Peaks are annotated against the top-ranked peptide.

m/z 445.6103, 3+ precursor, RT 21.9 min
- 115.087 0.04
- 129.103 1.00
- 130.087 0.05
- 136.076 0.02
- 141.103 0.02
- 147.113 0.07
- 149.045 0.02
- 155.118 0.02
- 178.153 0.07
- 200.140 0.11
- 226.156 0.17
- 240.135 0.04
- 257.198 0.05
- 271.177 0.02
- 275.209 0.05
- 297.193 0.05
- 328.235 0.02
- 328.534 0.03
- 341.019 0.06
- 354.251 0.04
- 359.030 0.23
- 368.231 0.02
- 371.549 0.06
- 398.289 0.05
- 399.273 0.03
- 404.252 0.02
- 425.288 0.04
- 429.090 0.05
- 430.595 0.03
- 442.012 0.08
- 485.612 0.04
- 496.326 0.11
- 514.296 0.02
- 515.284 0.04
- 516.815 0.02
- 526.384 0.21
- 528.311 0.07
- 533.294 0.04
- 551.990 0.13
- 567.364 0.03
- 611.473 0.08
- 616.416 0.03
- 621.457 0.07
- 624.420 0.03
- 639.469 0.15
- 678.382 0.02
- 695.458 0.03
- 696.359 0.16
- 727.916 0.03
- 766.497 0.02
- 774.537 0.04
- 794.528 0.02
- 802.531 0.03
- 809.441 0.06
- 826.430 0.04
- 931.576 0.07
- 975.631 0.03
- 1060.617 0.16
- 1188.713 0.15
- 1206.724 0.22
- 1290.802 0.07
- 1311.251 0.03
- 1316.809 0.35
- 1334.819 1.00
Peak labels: 147.113 y1; 275.209 y2; 404.252 y3; 533.294 y4; 696.359 y5; 809.441 y6; 398.289 b3; 526.384 b4; 639.469 b5; 802.531 b6; 931.576 b7; 1060.617 b8; 1188.713 b9; 129.103 y1-H2O; 130.087 y1-NH3; 257.198 y2-H2O; 515.284 y4-H2O; 621.457 b5-H2O; 611.473 a5; 774.537 a6; 1334.819 prec; 136.076 imm(Y)
Best match: RIKKIYEEKK
Match probability: 0.99
Modifications: none | Backbone bonds with an ion: 7 of 9 | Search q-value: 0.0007 | Organism: Homo sapiens

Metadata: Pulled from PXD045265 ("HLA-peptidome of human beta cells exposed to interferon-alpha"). Taxon: Homo sapiens. These peptides were analyzed without prior protease digestion. Instrument for these spectra: Q Exactive HF.